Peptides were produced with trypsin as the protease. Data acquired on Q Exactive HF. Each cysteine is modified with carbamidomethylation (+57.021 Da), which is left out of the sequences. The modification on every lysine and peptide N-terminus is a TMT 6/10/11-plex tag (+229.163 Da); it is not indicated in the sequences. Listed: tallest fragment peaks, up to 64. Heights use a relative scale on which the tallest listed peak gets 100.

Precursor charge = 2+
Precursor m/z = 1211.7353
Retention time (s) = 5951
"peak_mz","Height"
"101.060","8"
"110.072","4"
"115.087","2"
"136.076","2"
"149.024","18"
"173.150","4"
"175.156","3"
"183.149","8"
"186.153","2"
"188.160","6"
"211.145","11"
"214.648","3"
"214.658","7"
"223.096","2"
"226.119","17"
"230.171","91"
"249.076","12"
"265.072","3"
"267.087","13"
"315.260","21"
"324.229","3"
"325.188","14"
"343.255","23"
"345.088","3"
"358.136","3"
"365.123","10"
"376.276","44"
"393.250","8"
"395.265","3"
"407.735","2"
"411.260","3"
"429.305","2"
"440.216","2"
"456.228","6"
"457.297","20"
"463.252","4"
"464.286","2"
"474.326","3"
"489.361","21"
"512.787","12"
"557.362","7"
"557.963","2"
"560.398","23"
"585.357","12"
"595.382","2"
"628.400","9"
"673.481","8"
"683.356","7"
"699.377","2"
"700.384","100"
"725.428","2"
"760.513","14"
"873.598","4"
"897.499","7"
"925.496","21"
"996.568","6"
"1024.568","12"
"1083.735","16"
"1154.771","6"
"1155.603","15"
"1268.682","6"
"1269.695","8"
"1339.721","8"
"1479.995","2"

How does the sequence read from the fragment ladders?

Neutral mass 2421.456 Da (precursor m/z 1211.7353, 2+).

y fragments, read from the C-terminus, starting with one water and one proton (19.018):
y1 376.276: +357.258 = K(+229.16)
y2 489.361: +113.085 = L/I
y3 560.398: +71.037 = A
y4 673.481: +113.083 = L/I
y5 760.513: +87.032 = S
y6 873.598: +113.085 = L/I
y8 1083.735: +210.137 = a gap (could be L/I + P, in either order)
y9 1154.771: +71.036 = A
Delta mass, final y ion to intact peptide (MH+): 1267.69 = residues not identified by this step

With a proton (1.007) as the starting point, the b ladder from the N-terminus reads:
b1 343.255: +342.248 = L/I with the terminal +229.16
b2 457.297: +114.042 = N
b3 585.357: +128.060 = Q
b4 700.384: +115.027 = D
b6 925.496: +225.112 = a gap (could be P + Q, in either order)
b7 1024.568: +99.072 = V
b8 1155.603: +131.035 = M
b9 1268.682: +113.079 = L/I
b10 1339.721: +71.039 = A

Partial sequence: LNQD[225.112 Da]VMLA[210.137 Da]LSLALK. L stands for leucine or isoleucine, which have the same mass.

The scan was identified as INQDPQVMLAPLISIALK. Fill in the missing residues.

225.112: PQ, 225.111 by calculation
210.137: PL, 210.137 by calculation
Calculated mass 2421.443 Da; observed 2421.456 Da.

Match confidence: 0.99
Assigned peaks:
376.276 → y1+ +K
489.361 → y2+ +L
560.398 → y3+ +A
673.481 → y4+ +I
760.513 → y5+ +S
873.598 → y6+ +I
1083.735 → y8+ +PL
1154.771 → y9+ +A
343.255 → b1+ +I
457.297 → b2+ +N
585.357 → b3+ +Q
700.384 → b4+ +D
925.496 → b6+ +PQ
1024.568 → b7+ +V
1155.603 → b8+ +M
1268.682 → b9+ +L
1339.721 → b10+ +A
683.356 → b4-NH3+
315.260 → a1+
429.305 → a2+
557.362 → a3+
897.499 → a6+
996.568 → a7+
183.149 → internal PL-CO
211.145 → internal PL
226.119 → internal PQ
324.229 → internal PLI
325.188 → internal PQV
358.136 → internal NQD
395.265 → internal LAPL
411.260 → internal PLIS
440.216 → internal DPQV
456.228 → internal PQVM
595.382 → internal PLISIA
230.171 → cleaved tag
1269.695 → b9+ isotope